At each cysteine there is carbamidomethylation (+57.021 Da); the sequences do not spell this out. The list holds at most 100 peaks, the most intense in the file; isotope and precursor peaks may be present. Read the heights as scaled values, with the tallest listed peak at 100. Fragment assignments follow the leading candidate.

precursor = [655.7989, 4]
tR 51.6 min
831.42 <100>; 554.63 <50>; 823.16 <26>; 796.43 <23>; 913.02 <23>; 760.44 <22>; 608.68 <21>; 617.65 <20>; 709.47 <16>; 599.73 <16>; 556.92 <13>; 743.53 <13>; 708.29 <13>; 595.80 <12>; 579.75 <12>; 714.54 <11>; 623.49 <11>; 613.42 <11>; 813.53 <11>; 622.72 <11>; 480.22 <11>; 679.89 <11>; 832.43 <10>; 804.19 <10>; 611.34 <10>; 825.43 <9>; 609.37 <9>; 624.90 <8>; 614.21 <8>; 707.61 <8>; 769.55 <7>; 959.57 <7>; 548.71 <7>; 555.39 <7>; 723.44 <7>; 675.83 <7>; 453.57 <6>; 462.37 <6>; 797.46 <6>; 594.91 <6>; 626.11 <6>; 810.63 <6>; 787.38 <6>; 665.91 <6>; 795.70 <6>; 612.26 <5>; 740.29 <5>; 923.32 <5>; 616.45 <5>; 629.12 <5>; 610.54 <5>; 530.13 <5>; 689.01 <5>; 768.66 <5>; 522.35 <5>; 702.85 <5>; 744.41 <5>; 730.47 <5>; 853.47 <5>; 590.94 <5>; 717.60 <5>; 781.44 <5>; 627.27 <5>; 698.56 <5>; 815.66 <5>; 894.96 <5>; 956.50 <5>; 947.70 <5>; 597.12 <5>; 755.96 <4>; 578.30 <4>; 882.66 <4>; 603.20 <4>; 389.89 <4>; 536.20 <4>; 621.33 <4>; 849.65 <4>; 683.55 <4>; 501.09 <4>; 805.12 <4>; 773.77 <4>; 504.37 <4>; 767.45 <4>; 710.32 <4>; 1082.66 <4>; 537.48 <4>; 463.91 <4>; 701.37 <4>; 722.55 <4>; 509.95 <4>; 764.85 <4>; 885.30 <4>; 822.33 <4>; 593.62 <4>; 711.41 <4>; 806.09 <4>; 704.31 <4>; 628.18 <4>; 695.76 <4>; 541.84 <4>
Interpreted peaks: b14++ 831.42, b14+++ 554.63, y7+ 796.43, b15++ 913.02, y6+ 709.47, b9++ 595.80, b12-H2O++ or b18+++ 714.54, y4+ 480.22, b11++ 679.89, y8+ 959.57, y7+ M+1 797.46, b4+ 536.20, y6+ M+1 710.32
Suggested sequence: PYCDDRVHFPASTDYSTQYGLK
Match probability: 99%
Monoisotopic mass: 2619.1700 Da; Precursor error: -1.3 ppm; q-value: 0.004; Source protein: Plakophilin-4 (Pkp4, Q68FH0); Observed mass: 2619.166 Da

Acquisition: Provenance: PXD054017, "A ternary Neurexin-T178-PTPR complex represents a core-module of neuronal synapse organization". The study's record names Mus musculus and Rattus norvegicus. Sample details: material: brain membrane fraction; treatment: affinity purification with anti-NRX1A; method: Orbitrap Elite, CID top10. Digest: trypsin. Frag. method: CID. Fragments were measured at unit resolution, so match them within 0.5 m/z.